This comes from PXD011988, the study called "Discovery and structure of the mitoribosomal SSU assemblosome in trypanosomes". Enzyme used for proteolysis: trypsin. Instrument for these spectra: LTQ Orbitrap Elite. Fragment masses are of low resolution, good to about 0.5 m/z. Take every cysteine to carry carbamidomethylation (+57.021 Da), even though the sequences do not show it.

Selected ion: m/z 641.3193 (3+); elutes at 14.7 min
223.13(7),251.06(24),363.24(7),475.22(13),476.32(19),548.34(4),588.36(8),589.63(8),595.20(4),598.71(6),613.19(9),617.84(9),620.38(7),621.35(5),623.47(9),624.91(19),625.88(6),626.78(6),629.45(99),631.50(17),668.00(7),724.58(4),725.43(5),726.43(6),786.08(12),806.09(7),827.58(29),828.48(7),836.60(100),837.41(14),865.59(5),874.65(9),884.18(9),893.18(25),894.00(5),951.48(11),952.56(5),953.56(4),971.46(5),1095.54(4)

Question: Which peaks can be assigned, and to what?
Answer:
y3	475.22
y4	588.36
y5	725.43
y5++	363.24
y7	951.48
y7++	476.32
y9	1095.54
y9++	548.34
y10++	598.71
y13++	786.08
y14++	836.60
y15++	893.18
b2	251.06
b5	613.19
b6	726.43
b9	971.46
b12++	668.00
b13++	724.58
b14++	806.09
b15++	874.65
b5-H2O	595.20
b15-H2O++	865.59
a2	223.13
b7 or y14-H2O++	827.58
y15-H2O++ or b8	884.18
y7 isotope	952.56

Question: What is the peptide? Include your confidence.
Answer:
#1 HLTCTLTGSPEHLYHR 0.90